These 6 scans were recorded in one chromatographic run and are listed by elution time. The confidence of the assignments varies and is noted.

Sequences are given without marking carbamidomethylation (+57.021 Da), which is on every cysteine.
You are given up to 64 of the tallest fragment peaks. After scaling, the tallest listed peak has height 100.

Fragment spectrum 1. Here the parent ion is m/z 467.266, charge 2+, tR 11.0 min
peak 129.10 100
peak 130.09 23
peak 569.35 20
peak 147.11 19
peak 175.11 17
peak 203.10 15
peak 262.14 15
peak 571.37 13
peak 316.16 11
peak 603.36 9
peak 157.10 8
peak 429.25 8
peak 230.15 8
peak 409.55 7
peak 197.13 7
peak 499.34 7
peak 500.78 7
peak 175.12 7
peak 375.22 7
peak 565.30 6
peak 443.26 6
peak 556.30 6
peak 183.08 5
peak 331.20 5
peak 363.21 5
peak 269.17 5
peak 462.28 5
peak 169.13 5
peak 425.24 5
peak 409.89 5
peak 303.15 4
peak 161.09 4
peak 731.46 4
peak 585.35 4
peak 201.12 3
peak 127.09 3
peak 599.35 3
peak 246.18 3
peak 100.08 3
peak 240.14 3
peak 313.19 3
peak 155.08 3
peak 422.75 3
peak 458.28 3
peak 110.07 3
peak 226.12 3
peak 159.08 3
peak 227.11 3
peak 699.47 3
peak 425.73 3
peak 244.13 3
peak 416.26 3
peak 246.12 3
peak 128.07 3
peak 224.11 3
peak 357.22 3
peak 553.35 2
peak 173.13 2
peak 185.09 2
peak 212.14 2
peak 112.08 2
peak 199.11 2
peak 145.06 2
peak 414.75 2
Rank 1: not identified
Neutral mass: 932.517 Da

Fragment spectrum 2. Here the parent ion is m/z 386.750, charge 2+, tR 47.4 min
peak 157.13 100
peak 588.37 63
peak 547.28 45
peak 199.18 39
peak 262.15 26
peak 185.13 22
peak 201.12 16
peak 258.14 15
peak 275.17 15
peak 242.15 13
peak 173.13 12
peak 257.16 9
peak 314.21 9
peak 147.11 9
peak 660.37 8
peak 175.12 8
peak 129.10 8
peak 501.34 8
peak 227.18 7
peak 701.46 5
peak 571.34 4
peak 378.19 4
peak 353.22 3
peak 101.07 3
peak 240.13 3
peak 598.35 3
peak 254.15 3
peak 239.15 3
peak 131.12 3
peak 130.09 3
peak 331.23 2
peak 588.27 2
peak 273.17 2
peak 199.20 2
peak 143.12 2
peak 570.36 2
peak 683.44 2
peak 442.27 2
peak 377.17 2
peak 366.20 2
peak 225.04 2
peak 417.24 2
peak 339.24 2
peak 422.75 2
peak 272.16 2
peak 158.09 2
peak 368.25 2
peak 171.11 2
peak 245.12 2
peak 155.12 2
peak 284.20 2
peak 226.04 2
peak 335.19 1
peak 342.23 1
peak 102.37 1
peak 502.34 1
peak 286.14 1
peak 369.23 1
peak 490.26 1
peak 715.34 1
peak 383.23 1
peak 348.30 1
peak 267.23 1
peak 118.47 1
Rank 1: ALSILQK
Match probability: 80%
Other possibilities: something unlisted, probability 20%
Neutral mass: 771.485 Da
Marked peaks:
a2: 157.13
y5: 588.37
b2: 185.13
internal LS: 201.12
y2-NH3: 258.14
y2: 275.17
internal LQ: 242.15
internal LS-CO: 173.13
y2-H2O: 257.16
internal LSI: 314.21
y1: 147.11
y1-H2O: 129.10
y4: 501.34
y6: 701.46
y5-NH3: 571.34
imm Q: 101.07
b3-H2O: 254.15
y1-NH3: 130.09
y5-H2O: 570.36
y6-H2O: 683.44
internal SILQ: 442.27
b3: 272.16
y6-H2O++: 342.23
Probably co-isolated: LIGLDSR/2 at m/z 387.23, with y1 175.12, b2 227.18, y2 262.15, b3 284.20, y3 377.17, y4 490.26, y5 547.28, y6 660.37

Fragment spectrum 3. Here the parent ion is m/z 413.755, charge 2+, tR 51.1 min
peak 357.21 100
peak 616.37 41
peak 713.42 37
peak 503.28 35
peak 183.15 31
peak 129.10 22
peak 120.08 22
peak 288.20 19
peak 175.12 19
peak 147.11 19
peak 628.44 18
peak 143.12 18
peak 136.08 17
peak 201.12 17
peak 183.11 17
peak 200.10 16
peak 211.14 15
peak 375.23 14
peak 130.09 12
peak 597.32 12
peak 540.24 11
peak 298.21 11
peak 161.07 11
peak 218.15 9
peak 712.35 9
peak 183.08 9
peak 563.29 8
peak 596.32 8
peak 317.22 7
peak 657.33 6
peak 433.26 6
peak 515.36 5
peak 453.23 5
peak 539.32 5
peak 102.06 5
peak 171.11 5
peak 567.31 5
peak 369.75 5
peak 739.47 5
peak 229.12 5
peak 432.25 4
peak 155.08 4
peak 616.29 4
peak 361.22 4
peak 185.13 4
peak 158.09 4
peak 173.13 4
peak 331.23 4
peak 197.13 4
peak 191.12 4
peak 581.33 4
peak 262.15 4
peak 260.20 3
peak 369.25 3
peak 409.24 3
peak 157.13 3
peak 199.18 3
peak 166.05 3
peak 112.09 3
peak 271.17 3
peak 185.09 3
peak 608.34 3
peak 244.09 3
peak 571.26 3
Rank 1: LPLGEGLK
Match probability: 90%
Other possibilities: n/a
Neutral mass: 825.495 Da
Marked peaks:
y7++: 357.21
y6: 616.37
y7: 713.42
y5: 503.28
a2: 183.15
y1-H2O: 129.10
y1: 147.11
internal LG-CO: 143.12
b2: 211.14
y1-NH3: 130.09
y3: 317.22
a6: 539.32
imm E: 102.06
internal LG: 171.11
b6: 567.31
y2: 260.20
internal GEG: 244.09

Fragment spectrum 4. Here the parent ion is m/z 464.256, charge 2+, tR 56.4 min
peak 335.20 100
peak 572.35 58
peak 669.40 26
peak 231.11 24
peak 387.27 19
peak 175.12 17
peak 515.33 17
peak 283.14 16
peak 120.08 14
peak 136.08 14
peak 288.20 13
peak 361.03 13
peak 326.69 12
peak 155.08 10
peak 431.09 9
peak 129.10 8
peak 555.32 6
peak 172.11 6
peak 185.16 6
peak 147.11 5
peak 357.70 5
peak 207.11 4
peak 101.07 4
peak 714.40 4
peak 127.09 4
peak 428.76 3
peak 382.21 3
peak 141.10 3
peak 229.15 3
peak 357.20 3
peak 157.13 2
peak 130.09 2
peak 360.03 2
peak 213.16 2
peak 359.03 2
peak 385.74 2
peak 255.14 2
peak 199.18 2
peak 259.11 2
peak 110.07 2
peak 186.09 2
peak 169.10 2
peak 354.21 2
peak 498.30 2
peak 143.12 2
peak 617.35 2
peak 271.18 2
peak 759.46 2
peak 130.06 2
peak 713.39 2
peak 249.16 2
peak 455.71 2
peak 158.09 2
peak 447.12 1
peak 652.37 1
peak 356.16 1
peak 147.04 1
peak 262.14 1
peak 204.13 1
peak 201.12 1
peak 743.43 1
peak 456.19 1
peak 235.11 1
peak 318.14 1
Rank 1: unassigned
Neutral mass: 926.497 Da

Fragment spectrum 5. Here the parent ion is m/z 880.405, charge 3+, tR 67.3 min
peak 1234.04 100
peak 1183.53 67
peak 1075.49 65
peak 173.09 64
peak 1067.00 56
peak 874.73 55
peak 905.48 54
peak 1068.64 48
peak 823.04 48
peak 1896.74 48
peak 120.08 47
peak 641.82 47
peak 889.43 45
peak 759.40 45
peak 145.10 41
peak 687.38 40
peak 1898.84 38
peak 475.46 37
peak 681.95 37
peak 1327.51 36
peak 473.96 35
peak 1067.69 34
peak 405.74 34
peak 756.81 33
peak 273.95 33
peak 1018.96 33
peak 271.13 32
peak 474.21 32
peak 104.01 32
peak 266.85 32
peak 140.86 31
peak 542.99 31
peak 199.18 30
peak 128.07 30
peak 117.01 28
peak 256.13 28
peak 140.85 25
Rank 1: ATTDTNEEYHVDQVMFATGREPK
Match probability: 90%
Other possibilities: n/a
Neutral mass: 2638.193 Da
Marked peaks:
y21++: 1234.04
y20++: 1183.53
y18++: 1075.49
b2: 173.09
parent-NH3+++: 874.73
y8: 905.48
y21+++: 823.04
imm F: 120.08
y15++: 889.43
a2: 145.10
y6: 687.38
b3-H2O: 256.13

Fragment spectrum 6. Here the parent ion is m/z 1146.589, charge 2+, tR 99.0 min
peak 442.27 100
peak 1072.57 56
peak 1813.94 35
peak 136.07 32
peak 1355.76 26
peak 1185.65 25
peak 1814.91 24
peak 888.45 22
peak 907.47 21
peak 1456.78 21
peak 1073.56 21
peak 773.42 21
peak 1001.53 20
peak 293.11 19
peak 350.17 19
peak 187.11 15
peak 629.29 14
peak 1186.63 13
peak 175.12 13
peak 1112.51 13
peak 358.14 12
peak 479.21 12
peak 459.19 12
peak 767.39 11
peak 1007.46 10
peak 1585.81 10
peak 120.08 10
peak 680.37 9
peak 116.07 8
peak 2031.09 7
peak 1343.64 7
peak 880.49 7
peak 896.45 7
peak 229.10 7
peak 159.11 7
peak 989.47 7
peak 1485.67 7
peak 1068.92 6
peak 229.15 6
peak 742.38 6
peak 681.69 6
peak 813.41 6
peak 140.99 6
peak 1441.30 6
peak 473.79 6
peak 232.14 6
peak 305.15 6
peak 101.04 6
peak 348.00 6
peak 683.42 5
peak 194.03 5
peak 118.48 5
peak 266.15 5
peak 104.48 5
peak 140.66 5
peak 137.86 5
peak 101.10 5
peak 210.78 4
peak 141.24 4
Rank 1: unknown
Neutral mass: 2291.163 Da

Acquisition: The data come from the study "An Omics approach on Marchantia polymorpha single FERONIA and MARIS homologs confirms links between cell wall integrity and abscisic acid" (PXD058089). Organism of origin: Marchantia polymorpha. Recorded for this sample: run type: fraction series; material: thallus with rhizoids; pooled conditions: Tak-1, Tak-2, Mpfer-1, Mpmri-1; extract: strong cation exchange fractionation; fraction: SCX fraction 7. Digestion enzyme: trypsin. Which instrument and fragmentation? Q Exactive Plus and HCD.